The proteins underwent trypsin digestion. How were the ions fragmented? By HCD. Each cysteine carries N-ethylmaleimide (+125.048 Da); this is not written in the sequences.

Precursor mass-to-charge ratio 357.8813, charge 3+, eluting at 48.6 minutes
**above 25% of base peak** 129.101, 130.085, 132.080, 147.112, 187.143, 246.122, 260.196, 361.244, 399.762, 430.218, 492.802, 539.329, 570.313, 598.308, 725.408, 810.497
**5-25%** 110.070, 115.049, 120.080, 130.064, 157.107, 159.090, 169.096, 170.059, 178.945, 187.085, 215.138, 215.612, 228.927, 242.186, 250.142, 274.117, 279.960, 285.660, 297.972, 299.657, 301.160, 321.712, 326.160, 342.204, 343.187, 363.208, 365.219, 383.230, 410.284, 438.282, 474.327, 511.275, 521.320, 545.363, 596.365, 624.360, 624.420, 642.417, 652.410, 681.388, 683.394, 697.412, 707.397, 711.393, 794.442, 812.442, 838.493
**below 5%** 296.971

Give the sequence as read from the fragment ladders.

With m/z 357.8813 and charge 3+, the precursor has a neutral mass of 1070.622 Da.

Stepping through the y ions from the C-terminus, beginning from water plus a proton (19.018):
y1 147.112: +128.094 = K
y2 260.196: +113.084 = L/I
y3 361.244: +101.048 = T
y4 474.327: +113.083 = L/I
y5 545.363: +71.036 = A
y6 642.417: +97.054 = P
Remainder from the last y ion to MH+: 429.21 = an unresolved gap

b ions: N-terminus first, starting mass one proton (1.007):
b2 274.117: +273.110 = perhaps S + W (order unknown)
b3 430.218: +156.101 = R
b5 598.308: +168.090 = perhaps A + P (order unknown)
b6 711.393: +113.085 = L/I
b7 812.442: +101.049 = T
From the last b ion to the whole peptide (MH+ - H2O): 241.18 = perhaps K + L/I (order unknown)

So far the sequence reads [273.110]RPALTLK, with masses in place of the unread parts. L is written for L/I.

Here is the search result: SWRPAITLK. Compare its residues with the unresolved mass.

SW weighs 273.111, for the gap of 273.110.
The whole peptide comes to 1070.624 Da, against 1070.622 measured.

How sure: almost certain
Annotated peaks:
y1-H2O: 129.101
y1-NH3: 130.085
y1: 147.112
immonium W: 159.090
internal PA: 169.096
internal IT-CO: 187.143
internal IT: 215.138
b3++: 215.612
y2-H2O: 242.186
a2: 246.122
y2: 260.196
b2: 274.117
b5++: 299.657
y6++: 321.712
internal WR: 343.187
y3: 361.244
internal PAIT: 383.230
y7++: 399.762
b3: 430.218
internal RPAI: 438.282
y4: 474.327
y8++: 492.802
internal WRPA: 511.275
y5: 545.363
a5: 570.313
b5: 598.308
y6: 642.417
a6: 683.394
b6: 711.393
b7: 812.442